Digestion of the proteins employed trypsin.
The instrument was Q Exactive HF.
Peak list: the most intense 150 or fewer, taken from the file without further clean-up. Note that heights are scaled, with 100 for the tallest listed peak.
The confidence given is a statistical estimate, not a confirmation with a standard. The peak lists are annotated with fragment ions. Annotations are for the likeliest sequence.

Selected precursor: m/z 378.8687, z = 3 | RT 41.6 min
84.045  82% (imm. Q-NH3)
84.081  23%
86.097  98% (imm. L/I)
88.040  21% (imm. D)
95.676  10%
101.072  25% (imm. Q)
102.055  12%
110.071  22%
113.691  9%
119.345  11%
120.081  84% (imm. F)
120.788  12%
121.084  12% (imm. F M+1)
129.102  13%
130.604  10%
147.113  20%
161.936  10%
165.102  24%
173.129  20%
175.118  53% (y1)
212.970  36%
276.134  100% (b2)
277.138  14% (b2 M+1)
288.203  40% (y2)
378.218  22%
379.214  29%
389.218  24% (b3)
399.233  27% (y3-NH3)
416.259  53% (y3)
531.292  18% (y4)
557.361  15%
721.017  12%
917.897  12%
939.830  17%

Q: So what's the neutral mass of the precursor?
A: The expression (m/z − 1.00728) × 3 evaluates to 1133.584 Da.

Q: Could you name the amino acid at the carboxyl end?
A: The residue is arginine (R).

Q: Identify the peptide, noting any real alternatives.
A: FQLQSDQLR, high

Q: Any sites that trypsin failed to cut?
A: None were missed.